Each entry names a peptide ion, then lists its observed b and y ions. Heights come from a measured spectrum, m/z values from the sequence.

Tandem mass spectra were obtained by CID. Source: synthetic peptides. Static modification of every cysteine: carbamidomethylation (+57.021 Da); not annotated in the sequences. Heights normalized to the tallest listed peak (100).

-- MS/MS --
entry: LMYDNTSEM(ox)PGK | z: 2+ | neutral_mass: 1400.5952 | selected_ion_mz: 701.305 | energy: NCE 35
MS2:
204.134, int 4 "y2"
245.132, int 23 "b2"
301.187, int 83 "y3"
408.195, int 12 "b3"
440.197, int 3 "y8^2"
448.222, int 33 "y4"
523.222, int 15 "b4"
577.265, int 17 "y5"
579.243, int 81 "y10^2"
637.265, int 14 "b5"
644.763, int 22 "y11^2"
664.297, int 55 "y6"
738.313, int 16 "b6"
765.345, int 26 "y7"
825.345, int 4 "b7"
879.388, int 39 "y8"
954.387, int 18 "b8"
994.415, int 48 "y9"
1101.423, int 72 "b9"
1157.478, int 100 "y10"
1198.475, int 1 "b10"
1255.497, int 6 "b11"
1288.518, int 1 "y11"

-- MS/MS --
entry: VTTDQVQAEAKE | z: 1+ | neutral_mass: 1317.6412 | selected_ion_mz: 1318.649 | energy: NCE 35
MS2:
417.198, int 2 "b4"
476.235, int 8 "y4"
545.257, int 25 "b5"
547.272, int 29 "y5"
644.325, int 28 "b6"
675.331, int 45 "y6"
772.384, int 38 "b7"
774.399, int 31 "y7"
843.421, int 54 "b8"
902.458, int 100 "y8"
972.463, int 83 "b9"
1017.485, int 26 "y9"
1043.500, int 94 "b10"
1118.532, int 38 "y10"
1171.595, int 23 "b11"
1219.580, int 9 "y11"

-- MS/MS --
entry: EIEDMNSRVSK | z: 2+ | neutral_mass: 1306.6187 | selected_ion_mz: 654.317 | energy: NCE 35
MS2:
234.145, int 43 "y2"
243.134, int 6 "b2"
288.677, int 2 "y5^2"
333.213, int 29 "y3"
345.698, int 4 "y6^2"
372.177, int 7 "b3"
411.219, int 57 "y7^2"
468.732, int 100 "y8^2"
487.203, int 23 "b4"
488.214, int 7 "b8^2"
489.314, int 20 "y4"
533.253, int 98 "y9^2"
537.748, int 2 "b9^2"
576.346, int 40 "y5"
581.264, int 18 "b10^2"
589.795, int 73 "y10^2"
618.244, int 10 "b5"
690.389, int 84 "y6"
732.287, int 1 "b6"
819.319, int 5 "b7"
821.430, int 91 "y7"
936.457, int 80 "y8"
975.420, int 25 "b8"
1065.499, int 60 "y9"
1074.488, int 53 "b9"
1161.521, int 60 "b10"
1178.583, int 8 "y10"

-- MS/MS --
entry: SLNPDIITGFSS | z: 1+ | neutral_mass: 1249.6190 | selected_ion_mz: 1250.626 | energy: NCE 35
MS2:
397.172, int 1 "y4"
412.219, int 1 "b4"
498.219, int 3 "y5"
527.246, int 2 "b5"
611.304, int 17 "y6"
640.330, int 14 "b6"
724.388, int 6 "y7"
753.414, int 28 "b7"
839.415, int 1 "y8"
854.462, int 17 "b8"
911.483, int 18 "b9"
936.467, int 59 "y9"
1050.510, int 19 "y10"
1058.552, int 100 "b10"
1145.584, int 62 "b11"
1163.594, int 1 "y11"

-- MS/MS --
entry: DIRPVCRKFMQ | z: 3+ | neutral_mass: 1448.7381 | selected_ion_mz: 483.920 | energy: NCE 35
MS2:
147.076, int 7 "y1"
193.113, int 1 "b3^2"
229.118, int 1 "b2"
277.144, int 1 "y4^2"
278.117, int 3 "y2"
291.174, int 1 "b5^2"
355.194, int 1 "y5^2"
385.219, int 3 "b3"
425.185, int 2 "y3"
435.210, int 4 "y6^2"
449.240, int 4 "b7^2"
482.272, int 1 "b4"
484.744, int 1 "y7^2"
513.287, int 5 "b8^2"
533.270, int 4 "y8^2"
553.280, int 2 "y4"
581.341, int 5 "b5"
586.821, int 8 "b9^2"
611.321, int 4 "y9^2"
652.342, int 100 "b10^2"
667.863, int 1 "y10^2"
709.381, int 1 "y5"
741.371, int 1 "b6"
869.412, int 1 "y6"
897.472, int 1 "b7"
968.480, int 1 "y7"
1065.533, int 1 "y8"

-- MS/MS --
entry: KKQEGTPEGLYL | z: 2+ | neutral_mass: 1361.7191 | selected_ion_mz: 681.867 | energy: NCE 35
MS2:
257.197, int 2 "b2"
295.165, int 21 "y2"
385.214, int 2 "b7^2"
385.256, int 2 "b3"
408.249, int 1 "y3"
449.735, int 1 "b8^2"
465.271, int 2 "y4"
478.246, int 2 "b9^2"
514.298, int 8 "b4"
534.788, int 28 "b10^2"
571.320, int 4 "b5"
594.313, int 6 "y5"
616.320, int 100 "b11^2"
672.367, int 27 "b6"
691.366, int 28 "y6"
769.420, int 1 "b7"
792.414, int 3 "y7"
849.435, int 4 "y8"
898.463, int 15 "b8"
955.484, int 5 "b9"
978.478, int 2 "y9"
1068.568, int 47 "b10"
1106.536, int 4 "y10"
1231.632, int 1 "b11"
1234.631, int 5 "y11"

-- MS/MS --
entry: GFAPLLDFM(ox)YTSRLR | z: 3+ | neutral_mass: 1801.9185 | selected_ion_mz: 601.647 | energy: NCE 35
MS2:
175.119, int 1 "y1"
205.097, int 7 "b2"
222.656, int 1 "y3^2"
266.172, int 1 "y4^2"
276.134, int 8 "b3"
288.203, int 1 "y2"
373.187, int 1 "b4"
398.227, int 1 "y6^2"
444.304, int 1 "y3"
471.745, int 1 "y7^2"
486.271, int 1 "b5"
531.336, int 1 "y4"
545.279, int 2 "y8^2"
659.335, int 4 "y10^2"
714.382, int 1 "b7"
715.877, int 3 "y11^2"
758.369, int 1 "b13^2"
764.403, int 100 "y12^2"
795.447, int 1 "y6"
799.922, int 50 "y13^2"
861.451, int 1 "b8"
942.483, int 1 "y7"
1008.486, int 1 "b9"
1089.551, int 1 "y8"
1359.629, int 1 "b12"

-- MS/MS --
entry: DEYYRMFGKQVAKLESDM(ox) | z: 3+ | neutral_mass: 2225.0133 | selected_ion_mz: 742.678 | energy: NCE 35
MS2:
245.077, int 8 "b2"
281.080, int 5 "y2"
364.156, int 1 "b5^2"
368.112, int 8 "y3"
405.189, int 1 "y7^2"
408.140, int 5 "b3"
429.676, int 1 "b6^2"
497.155, int 3 "y4"
503.210, int 1 "b7^2"
518.753, int 1 "y9^2"
531.721, int 1 "b8^2"
571.203, int 3 "b4"
582.800, int 6 "y10^2"
595.769, int 4 "b9^2"
610.239, int 11 "y5"
611.311, int 10 "y11^2"
659.798, int 37 "b10^2"
684.845, int 10 "y12^2"
709.332, int 36 "b11^2"
727.305, int 12 "b5"
808.898, int 14 "b13^2"
809.371, int 72 "y7"
828.416, int 8 "y14^2"
858.345, int 14 "b6"
865.440, int 21 "b14^2"
908.439, int 59 "y8"
909.948, int 36 "y15^2"
929.961, int 61 "b15^2"
973.477, int 32 "b16^2"
991.479, int 27 "y16^2"
1005.413, int 36 "b7"
1030.991, int 100 "b17^2"
1036.498, int 18 "y9"
1062.435, int 24 "b8"
1164.593, int 1 "y10"
1190.530, int 44 "b9"
1221.614, int 2 "y11"
1318.589, int 2 "b10"
1368.683, int 1 "y12"
1417.657, int 1 "b11"
1488.694, int 1 "b12"
1499.723, int 1 "y13"

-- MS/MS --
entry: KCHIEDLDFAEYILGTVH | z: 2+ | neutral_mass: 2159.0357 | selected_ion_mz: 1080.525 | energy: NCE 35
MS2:
356.193, int 5 "y3"
413.214, int 8 "y4"
426.192, int 3 "b3"
526.298, int 17 "y5"
539.276, int 3 "b4"
615.285, int 16 "b10^2"
639.382, int 5 "y6"
668.318, int 10 "b5"
679.806, int 3 "b11^2"
689.356, int 6 "y12^2"
746.870, int 8 "y13^2"
761.338, int 31 "b12^2"
783.345, int 12 "b6"
802.446, int 17 "y7"
811.391, int 3 "y14^2"
817.880, int 9 "b13^2"
874.422, int 25 "b14^2"
896.429, int 17 "b7"
902.932, int 9 "b15^2"
931.488, int 23 "y8"
936.462, int 27 "y16^2"
953.456, int 7 "b16^2"
1002.525, int 100 "y9"
1011.456, int 45 "b8"
1016.478, int 59 "y17^2"
1149.594, int 18 "y10"
1158.525, int 39 "b9"
1229.562, int 4 "b10"
1264.621, int 9 "y11"
1358.604, int 4 "b11"
1377.705, int 12 "y12"
1521.668, int 13 "b12"
1634.752, int 12 "b13"
1734.859, int 3 "y15"
1747.836, int 18 "b14"
1804.857, int 4 "b15"
1871.917, int 3 "y16"
1905.905, int 7 "b16"

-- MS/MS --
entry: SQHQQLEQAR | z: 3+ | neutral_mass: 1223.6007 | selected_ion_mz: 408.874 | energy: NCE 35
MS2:
175.119, int 22 "y1"
177.082, int 1 "b3^2"
216.098, int 5 "b2"
241.111, int 4 "b4^2"
246.156, int 12 "y2"
252.132, int 7 "y4^2"
305.141, int 23 "b5^2"
308.674, int 11 "y5^2"
353.157, int 46 "b3"
361.683, int 35 "b6^2"
374.215, int 63 "y3"
426.204, int 27 "b7^2"
436.733, int 6 "y7^2"
481.215, int 9 "b4"
490.233, int 5 "b8^2"
503.257, int 100 "y4"
505.262, int 91 "y8^2"
525.752, int 14 "b9^2"
569.292, int 2 "y9^2"
609.274, int 20 "b5"
616.341, int 24 "y5"
722.358, int 5 "b6"
744.400, int 1 "y6"
851.401, int 2 "b7"

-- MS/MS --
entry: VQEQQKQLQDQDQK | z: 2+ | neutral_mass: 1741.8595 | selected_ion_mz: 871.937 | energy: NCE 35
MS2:
275.171, int 16 "y2"
357.177, int 5 "b3"
390.198, int 8 "y3"
435.227, int 1 "b7^2"
437.717, int 1 "y7^2"
485.235, int 7 "b4"
518.257, int 38 "y4"
613.294, int 20 "b5"
613.312, int 20 "b10^2"
629.823, int 2 "y10^2"
633.284, int 42 "y5"
677.341, int 3 "b11^2"
693.852, int 9 "y11^2"
734.855, int 7 "b12^2"
741.389, int 14 "b6"
758.374, int 37 "y12^2"
761.342, int 24 "y6"
798.884, int 10 "b13^2"
822.403, int 7 "y13^2"
874.427, int 2 "y7"
982.532, int 28 "b8"
1002.485, int 29 "y8"
1110.590, int 32 "b9"
1130.580, int 31 "y9"
1225.617, int 69 "b10"
1258.639, int 11 "y10"
1353.676, int 12 "b11"
1386.697, int 5 "y11"
1468.703, int 100 "b12"
1515.740, int 7 "y12"
1596.761, int 2 "b13"

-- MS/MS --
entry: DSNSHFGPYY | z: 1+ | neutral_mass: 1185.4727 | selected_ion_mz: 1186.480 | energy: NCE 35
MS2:
345.145, int 1 "y2"
404.141, int 1 "b4"
442.197, int 4 "y3"
499.219, int 3 "y4"
541.200, int 29 "b5"
646.287, int 11 "y5"
688.269, int 100 "b6"
745.290, int 61 "b7"
783.346, int 24 "y6"
842.343, int 4 "b8"
870.378, int 14 "y7"
984.421, int 6 "y8"
1005.406, int 73 "b9"
1071.453, int 55 "y9"

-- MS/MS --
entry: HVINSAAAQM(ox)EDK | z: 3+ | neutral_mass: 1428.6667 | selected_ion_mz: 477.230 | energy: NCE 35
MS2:
147.113, int 5 "y1"
237.135, int 1 "b2"
262.140, int 13 "y2"
269.613, int 1 "y4^2"
276.150, int 7 "b5^2"
311.669, int 86 "b6^2"
333.642, int 14 "y5^2"
347.188, int 95 "b7^2"
350.219, int 2 "b3"
369.160, int 58 "y6^2"
382.706, int 82 "b8^2"
391.182, int 11 "y3"
404.679, int 80 "y7^2"
440.197, int 8 "y8^2"
446.735, int 8 "b9^2"
464.262, int 5 "b4"
520.253, int 22 "b10^2"
538.218, int 33 "y4"
551.294, int 45 "b5"
584.774, int 14 "b11^2"
597.277, int 1 "y11^2"
622.331, int 67 "b6"
642.288, int 43 "b12^2"
646.811, int 1 "y12^2"
666.276, int 62 "y5"
693.368, int 59 "b7"
737.313, int 68 "y6"
764.405, int 7 "b8"
808.351, int 100 "y7"
879.388, int 1 "y8"
892.464, int 2 "b9"
1039.499, int 1 "b10"

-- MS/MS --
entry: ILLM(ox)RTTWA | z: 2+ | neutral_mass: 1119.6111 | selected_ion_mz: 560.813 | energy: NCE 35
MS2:
227.175, int 28 "b2"
276.134, int 35 "y2"
322.202, int 1 "b5^2"
340.259, int 6 "b3"
372.725, int 1 "b6^2"
377.182, int 6 "y3"
391.187, int 1 "y6^2"
423.249, int 3 "b7^2"
447.729, int 77 "y7^2"
478.230, int 4 "y4"
487.295, int 8 "b4"
504.271, int 14 "y8^2"
516.289, int 100 "b8^2"
634.331, int 16 "y5"
643.396, int 10 "b5"
744.444, int 18 "b6"
781.366, int 31 "y6"
845.491, int 78 "b7"
894.450, int 89 "y7"
1007.534, int 5 "y8"
1031.571, int 1 "b8"